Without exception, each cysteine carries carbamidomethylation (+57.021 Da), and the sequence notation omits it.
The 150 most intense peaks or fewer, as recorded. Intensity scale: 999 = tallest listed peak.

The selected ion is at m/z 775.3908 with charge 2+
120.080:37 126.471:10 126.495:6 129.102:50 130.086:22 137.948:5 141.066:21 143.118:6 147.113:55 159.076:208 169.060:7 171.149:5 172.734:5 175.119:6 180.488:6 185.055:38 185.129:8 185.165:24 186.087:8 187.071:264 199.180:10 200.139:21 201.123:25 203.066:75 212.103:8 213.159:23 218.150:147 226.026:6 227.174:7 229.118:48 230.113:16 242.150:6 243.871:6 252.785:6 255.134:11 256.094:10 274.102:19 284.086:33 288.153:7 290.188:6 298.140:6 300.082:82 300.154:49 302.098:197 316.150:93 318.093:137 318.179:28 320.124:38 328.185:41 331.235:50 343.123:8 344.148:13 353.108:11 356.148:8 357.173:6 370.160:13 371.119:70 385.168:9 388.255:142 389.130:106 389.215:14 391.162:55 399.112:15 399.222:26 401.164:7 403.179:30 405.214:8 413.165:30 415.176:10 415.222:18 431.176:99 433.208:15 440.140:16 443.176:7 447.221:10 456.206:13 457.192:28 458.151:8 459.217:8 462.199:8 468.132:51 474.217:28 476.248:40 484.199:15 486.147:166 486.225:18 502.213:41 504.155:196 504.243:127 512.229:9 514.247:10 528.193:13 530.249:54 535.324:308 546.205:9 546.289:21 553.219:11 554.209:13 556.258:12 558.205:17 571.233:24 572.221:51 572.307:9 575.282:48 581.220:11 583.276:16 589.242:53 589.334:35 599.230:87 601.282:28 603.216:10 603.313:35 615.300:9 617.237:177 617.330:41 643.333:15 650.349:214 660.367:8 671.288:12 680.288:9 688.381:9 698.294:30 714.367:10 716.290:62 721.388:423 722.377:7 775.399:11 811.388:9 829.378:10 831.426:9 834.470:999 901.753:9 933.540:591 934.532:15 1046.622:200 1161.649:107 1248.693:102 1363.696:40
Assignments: y1 = 147.113, y2 = 218.150, y3 = 331.235, y4 = 388.255, y5 = 535.324, y6 = 650.349, y7 = 721.388, y8 = 834.470, y9 = 933.540, y10 = 1046.622, y11 = 1161.649, y13 = 1363.696, b2 = 187.071, b3 = 302.098, b4 = 389.130, b5 = 504.155, b6 = 617.237, y1-H2O = 129.102, y1-NH3 = 130.086, y2-H2O = 200.139, y2-NH3 = 201.123, b2-H2O = 169.060, b3-H2O = 284.086, b4-H2O = 371.119, b5-H2O = 486.147, b6-H2O = 599.230, b7-H2O = 698.294, b8-H2O = 811.388, a2 = 159.076, a3 = 274.102, a6 = 589.242, int DS-H2O = 185.055, int LA = 185.129, int LV-CO = 185.165, int DS = 203.066, int LV = 213.159, int DL = 229.118, int GIA = 242.150, int SDL-H2O = 298.140, int DSD-H2O = 300.082, int LAD = 300.154, int SDL = 316.150, int DSD = 318.093, int FGI = 318.179, int DFG = 320.124, int DLV = 328.185, int FGIA = 389.215, int ADFG = 391.162, int VLAD = 399.222, int DSDL = 431.176, int DFGI = 433.208, int LADF = 447.221, imm. F = 120.080
Assignment: DADSDLVLADFGIAK, probability 99%
Modified residues: none | Formula: C68H108N16O25 | Calculated mass: 1548.7672 Da | Precursor mass error: -0.1 ppm | Backbone bonds with an ion: 13 of 14 | Protein's organism: Sordaria macrospora

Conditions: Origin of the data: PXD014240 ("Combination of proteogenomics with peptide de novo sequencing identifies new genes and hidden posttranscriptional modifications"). Organism: Sordaria macrospora. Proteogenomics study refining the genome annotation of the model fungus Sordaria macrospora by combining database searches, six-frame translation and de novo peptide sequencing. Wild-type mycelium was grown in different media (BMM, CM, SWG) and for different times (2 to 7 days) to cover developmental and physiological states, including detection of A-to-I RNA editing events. The sample: strain: R19027 (wild type); genotype: wild type; genome: PRJNA391581; material: mycelium; time: 7 days; medium: BMM liquid medium; method: trypsin digestion, pH 8. Proteins were digested with trypsin.